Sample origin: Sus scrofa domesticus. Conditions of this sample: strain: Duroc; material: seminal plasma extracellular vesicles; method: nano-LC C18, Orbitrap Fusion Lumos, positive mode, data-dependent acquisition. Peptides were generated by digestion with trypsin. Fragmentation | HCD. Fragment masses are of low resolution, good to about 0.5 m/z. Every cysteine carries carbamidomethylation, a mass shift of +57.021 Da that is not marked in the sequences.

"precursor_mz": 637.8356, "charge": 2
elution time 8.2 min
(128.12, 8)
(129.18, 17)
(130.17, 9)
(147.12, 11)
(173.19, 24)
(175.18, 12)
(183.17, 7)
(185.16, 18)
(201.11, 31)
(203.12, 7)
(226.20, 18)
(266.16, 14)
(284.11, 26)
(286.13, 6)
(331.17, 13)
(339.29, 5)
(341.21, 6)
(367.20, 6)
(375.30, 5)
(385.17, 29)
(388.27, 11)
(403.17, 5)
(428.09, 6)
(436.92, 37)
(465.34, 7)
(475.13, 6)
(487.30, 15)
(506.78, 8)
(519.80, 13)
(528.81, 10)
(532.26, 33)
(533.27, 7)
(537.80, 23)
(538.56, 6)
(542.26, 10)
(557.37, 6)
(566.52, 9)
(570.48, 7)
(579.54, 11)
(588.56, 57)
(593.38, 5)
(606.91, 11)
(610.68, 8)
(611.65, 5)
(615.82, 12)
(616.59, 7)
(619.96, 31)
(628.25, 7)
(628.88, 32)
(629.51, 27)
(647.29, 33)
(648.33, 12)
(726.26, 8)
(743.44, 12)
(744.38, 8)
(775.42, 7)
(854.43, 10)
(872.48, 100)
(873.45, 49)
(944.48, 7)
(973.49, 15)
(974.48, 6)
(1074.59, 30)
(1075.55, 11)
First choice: VTTTPKN(deam)GSGPSK - 99%
Mods: deamidation on N7
Elemental formula: C53H91N15O21
Theoretical neutral mass: 1273.6514 Da
Error: +4.1 ppm
Order not shown by the fragments: P11-S12
Peaks accounted for:
* 147.12 = y1
* 331.17 = y3
* 388.27 = y4
* 475.13 = y5
* 532.26 = y6
* 647.29 = y7
* 775.42 = y8
* 872.48 = y9
* 436.92 = y9²⁺
* 973.49 = y10
* 487.30 = y10²⁺
* 1074.59 = y11
* 537.80 = y11²⁺
* 588.56 = y12²⁺
* 201.11 = b2
* 403.17 = b4
* 628.25 = b6
* 743.44 = b7
* 944.48 = b10
* 129.18 = y1-H2O
* 854.43 = y9-H2O
* 528.81 = y11-H2O²⁺
* 183.17 = b2-H2O
* 284.11 = b3-H2O
* 385.17 = b4-H2O
* 173.19 = a2
* 375.30 = a4
* 628.88 = prec-H2O²⁺
* 533.27 = y6+i
* 648.33 = y7+i
* 873.45 = y9+i
* 974.48 = y10+i
* 1075.55 = y11+i